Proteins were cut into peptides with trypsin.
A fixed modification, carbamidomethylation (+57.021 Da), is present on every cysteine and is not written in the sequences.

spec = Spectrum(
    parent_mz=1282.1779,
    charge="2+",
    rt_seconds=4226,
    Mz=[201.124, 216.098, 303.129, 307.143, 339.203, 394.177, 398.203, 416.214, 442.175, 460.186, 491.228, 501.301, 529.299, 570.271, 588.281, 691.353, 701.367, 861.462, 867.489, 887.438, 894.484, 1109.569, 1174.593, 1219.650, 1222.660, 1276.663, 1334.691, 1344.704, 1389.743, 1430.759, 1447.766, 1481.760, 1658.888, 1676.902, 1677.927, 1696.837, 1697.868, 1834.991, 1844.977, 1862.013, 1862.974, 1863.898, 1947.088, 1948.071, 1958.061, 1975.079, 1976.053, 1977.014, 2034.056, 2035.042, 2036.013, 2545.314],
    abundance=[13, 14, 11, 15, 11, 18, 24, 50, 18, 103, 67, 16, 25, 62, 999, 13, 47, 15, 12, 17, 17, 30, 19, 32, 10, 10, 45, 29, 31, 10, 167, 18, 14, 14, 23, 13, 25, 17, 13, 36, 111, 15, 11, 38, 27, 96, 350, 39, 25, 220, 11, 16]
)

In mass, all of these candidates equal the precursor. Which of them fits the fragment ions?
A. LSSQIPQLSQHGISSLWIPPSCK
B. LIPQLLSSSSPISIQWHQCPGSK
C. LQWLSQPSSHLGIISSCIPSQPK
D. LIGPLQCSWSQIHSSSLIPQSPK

LSSQIPQLSQHGISSLWIPPSCK (A). In terms of matched b and y ions, the counts are 21 for A, 0 for B, 2 for C and 0 for D.

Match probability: 90%
Fragment matches: 307.14 y2; 394.18 y3; 491.23 y4; 588.28 y5; 701.37 y6; 887.44 y7; 1174.59 y10; 1344.70 y12; 1481.76 y13; 1696.84 y15; 2035.04 y18; 201.12 b2; 416.21 b4; 529.30 b5; 867.49 b8; 1219.65 b11; 1276.66 b12; 1389.74 b13; 1676.90 b16; 1862.97 b17; 1976.05 b18; 570.27 y5-18; 398.20 b4-18; 1658.89 b16-18; 1844.98 b17-18; 1958.06 b18-18; 501.30 a5; 1834.99 a17; 1948.07 a18; 216.10 internal SQ; 303.13 internal SSQ; 339.20 internal QIP; 442.18 internal PPSC; 691.35 internal PQLSQH